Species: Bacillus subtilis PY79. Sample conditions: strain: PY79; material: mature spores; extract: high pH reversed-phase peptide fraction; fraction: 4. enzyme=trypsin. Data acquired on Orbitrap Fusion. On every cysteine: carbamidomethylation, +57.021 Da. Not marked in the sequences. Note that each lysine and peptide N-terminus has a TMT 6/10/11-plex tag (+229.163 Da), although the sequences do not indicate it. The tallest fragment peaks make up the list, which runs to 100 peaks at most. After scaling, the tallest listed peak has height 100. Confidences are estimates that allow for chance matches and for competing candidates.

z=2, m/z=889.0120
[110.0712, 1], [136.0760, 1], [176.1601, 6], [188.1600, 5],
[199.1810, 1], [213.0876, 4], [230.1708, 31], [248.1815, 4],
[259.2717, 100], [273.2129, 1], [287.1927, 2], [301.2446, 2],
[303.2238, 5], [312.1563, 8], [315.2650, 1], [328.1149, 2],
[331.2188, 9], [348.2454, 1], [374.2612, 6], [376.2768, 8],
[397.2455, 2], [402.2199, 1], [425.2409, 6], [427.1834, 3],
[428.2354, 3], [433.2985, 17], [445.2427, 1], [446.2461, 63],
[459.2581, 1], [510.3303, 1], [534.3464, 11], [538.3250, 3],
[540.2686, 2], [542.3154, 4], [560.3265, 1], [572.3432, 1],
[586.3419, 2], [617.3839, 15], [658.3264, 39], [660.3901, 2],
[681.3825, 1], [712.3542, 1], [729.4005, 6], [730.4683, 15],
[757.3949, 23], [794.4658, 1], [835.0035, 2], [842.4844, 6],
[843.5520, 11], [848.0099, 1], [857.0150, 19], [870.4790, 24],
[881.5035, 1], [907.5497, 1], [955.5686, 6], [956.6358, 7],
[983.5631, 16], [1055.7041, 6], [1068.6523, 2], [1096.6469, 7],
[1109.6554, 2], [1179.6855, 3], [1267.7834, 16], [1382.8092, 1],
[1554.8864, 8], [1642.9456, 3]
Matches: {"TDPDVIILM[Oxidation]TGK": "high"}
PTMs: oxidation on M9 | Theoretical neutral mass: 1776.0109 Da | Precursor error: -0.8 ppm | Matched intensity: 70% | Cleavages seen: 10 of 11 | Protein: Putative ABC transporter substrate-binding lipoprotein YhfQ (yhfQ, C0SP94) | Protein positions: 250-261 | Organism: Bacillus subtilis | Measured neutral mass: 1776.009 Da | Order not shown by the fragments: P3-D4
Matched peaks: b2 = 446.2461, b4 = 658.3264, intact tag = 230.1708, b6 = 870.4790, b5 = 757.3949, prec-CH4SO 2+ = 857.0150, y2 = 433.2985, b7 = 983.5631, y10-CH4SO = 1267.7834, y4-CH4SO = 617.3839, y5-CH4SO = 730.4683, y6-CH4SO = 843.5520, y3 = 534.3464, b1 = 331.2188, int PDV = 312.1563, y1 = 376.2768, b8 = 1096.6469, y7-CH4SO = 956.6358, int PDVI = 425.2409, a5 = 729.4005, a6 = 842.4844, y8-CH4SO = 1055.7041, a7 = 955.5686, a1 = 303.2238, int DP = 213.0876, b9-CH4SO = 1179.6855, int PDVII = 538.3250, b2-H2O = 428.2354, int DPDV = 427.1834, a8 = 1068.6523, int DPD = 328.1149, y5 = 794.4658, y11-CH4SO = 1382.8092, y4 = 681.3825, y6 = 907.5497